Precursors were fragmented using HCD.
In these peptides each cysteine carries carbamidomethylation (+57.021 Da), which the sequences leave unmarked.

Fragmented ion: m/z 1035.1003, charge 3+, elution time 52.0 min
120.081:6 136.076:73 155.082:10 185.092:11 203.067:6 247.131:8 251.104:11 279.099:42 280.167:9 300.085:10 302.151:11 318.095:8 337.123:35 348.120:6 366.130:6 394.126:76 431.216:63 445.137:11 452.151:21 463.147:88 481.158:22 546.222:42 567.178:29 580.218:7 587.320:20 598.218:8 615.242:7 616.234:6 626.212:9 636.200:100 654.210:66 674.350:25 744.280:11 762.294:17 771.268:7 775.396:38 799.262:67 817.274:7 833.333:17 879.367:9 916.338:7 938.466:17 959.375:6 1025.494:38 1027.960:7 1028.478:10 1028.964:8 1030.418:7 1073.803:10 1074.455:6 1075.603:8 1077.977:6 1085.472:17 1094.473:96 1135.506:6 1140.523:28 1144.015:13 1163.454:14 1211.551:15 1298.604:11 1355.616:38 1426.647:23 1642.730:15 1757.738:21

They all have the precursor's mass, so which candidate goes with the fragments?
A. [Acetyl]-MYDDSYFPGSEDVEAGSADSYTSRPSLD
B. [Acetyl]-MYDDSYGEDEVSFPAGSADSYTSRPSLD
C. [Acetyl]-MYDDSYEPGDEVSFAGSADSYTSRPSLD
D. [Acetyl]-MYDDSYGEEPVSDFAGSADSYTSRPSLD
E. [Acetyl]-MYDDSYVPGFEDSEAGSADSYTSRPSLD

Choose E, [Acetyl]-MYDDSYVPGFEDSEAGSADSYTSRPSLD.

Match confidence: 99%
Marked peaks: y2+ (247.131); y4+ (431.216); y5+ (587.320); y6+ (674.350); y7+ (775.396); y8+ (938.466); y9+ (1025.494); y10+ (1140.523); y11+ (1211.551); y12+ (1298.604); y13+ (1355.616); y14+ (1426.647); y16+ (1642.730); y17+ (1757.738); y21++ (1094.473); y22++ (1144.015); b2+ (337.123); b3+ (452.151); b4+ (567.178); b5+ (654.210); b6+ (817.274); b7+ (916.338); y21-H2O++ (1085.472); y22-NH3++ (1135.506); b5-H2O+ (636.200); b6-H2O+ (799.262); a5+ (626.212); internal PG (155.082); internal PS (185.092); internal DS (203.067); internal SY (251.104); internal YD (279.099); internal DDS-H2O (300.085); internal PGF (302.151); internal DDS (318.095); internal DSY-H2O (348.120); internal DSY (366.130); internal YDD (394.126); internal YDDS (481.158); internal PGFED (546.222); imm(F) (120.081); imm(Y) (136.076)